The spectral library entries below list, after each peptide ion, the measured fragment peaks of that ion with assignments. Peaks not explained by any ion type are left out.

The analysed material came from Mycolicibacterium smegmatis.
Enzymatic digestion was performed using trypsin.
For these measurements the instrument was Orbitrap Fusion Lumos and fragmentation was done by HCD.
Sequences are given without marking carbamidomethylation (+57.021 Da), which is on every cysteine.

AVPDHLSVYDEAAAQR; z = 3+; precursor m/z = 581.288
143.117 999 a2
171.112 366 b2
175.119 289 y1
245.077 159 int DE
253.093 460 int DH
350.145 298 int PDH
374.213 474 y3
445.250 658 y4
463.231 257 int PDHL
516.288 594 y5
550.259 172 int PDHLS
645.329 491 y6
649.330 203 int PDHLSV
680.336 304 y12(2+)
760.355 586 y7
786.374 415 y14(2+)
923.415 412 y8
1109.515 640 y10
1222.600 189 y11
Confidence: 0.99

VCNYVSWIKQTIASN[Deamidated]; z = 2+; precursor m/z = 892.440
159.091 144 imm W
221.075 391 y2
260.105 999 b2
292.112 220 y3
374.147 573 b3
377.180 193 int NYV
387.201 128 int SWI
438.142 535 int CNY
471.291 238 int IKQT
509.215 363 a4
537.210 794 b4
619.249 117 b5-NH3
681.336 117 b11-H2O(2+)
681.837 141 b11-H2O(2+) 13C
744.390 148 y7-H2O
762.396 497 y7
909.386 135 b7
1061.556 127 y9
1148.593 361 y10
1247.661 177 y11
Confidence: 0.98